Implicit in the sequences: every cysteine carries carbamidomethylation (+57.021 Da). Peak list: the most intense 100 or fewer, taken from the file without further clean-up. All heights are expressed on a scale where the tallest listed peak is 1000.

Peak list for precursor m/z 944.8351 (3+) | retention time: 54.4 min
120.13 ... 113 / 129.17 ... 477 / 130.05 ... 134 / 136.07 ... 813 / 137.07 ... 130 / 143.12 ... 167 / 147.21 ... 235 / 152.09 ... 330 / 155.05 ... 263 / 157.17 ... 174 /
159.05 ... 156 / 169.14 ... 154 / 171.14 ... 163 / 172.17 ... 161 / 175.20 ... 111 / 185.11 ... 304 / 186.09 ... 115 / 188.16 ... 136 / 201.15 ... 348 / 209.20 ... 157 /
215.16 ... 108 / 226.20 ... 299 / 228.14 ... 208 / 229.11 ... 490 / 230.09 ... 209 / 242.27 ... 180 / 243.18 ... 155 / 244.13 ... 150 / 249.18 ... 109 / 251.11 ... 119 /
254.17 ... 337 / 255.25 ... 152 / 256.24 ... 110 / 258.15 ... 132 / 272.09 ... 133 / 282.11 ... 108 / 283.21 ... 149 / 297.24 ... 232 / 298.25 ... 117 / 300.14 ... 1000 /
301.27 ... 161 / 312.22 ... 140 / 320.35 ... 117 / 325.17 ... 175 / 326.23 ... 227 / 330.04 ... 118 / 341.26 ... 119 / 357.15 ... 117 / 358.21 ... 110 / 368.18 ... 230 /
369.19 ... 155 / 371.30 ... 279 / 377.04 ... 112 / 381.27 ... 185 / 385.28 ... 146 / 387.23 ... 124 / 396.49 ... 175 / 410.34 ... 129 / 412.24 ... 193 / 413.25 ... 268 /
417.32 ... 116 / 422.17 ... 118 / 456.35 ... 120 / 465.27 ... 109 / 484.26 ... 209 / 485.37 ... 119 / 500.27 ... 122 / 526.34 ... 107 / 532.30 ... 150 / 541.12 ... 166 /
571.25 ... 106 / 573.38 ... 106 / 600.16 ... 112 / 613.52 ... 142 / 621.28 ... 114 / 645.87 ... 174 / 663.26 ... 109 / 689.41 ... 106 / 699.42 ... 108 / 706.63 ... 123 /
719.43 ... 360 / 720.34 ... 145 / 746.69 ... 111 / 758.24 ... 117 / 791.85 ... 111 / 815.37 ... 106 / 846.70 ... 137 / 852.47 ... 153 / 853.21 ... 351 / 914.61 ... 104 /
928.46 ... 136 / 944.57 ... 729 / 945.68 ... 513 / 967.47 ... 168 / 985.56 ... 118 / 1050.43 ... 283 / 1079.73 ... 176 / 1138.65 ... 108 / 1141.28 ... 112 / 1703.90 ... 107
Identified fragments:
  147.21 y1
  381.27 y3
  719.43 y6
  1703.90 y14
  852.47 y14^2
  229.11 b2
  300.14 b3
  413.25 b4
  484.26 b5
  815.37 b16^2
  129.17 y1-H2O
  282.11 b3-H2O
  201.15 a2
  272.09 a3
  385.28 a4
  136.07 imm(Y)
  720.34 y6 13C
Proposed sequence: DLALAYSPGVAAPCLEIEKDPLKAYK - 0.90
PTMs: only the fixed ones; Monoisotopic mass: 2831.4779 Da; Matched intensity: 28%; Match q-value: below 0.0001

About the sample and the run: The origin of the sample is Escherichia coli. Enzyme: trypsin. Instrument = Orbitrap Fusion Lumos; fragmentation = HCD. Fragment m/z values are accurate only to about 0.5.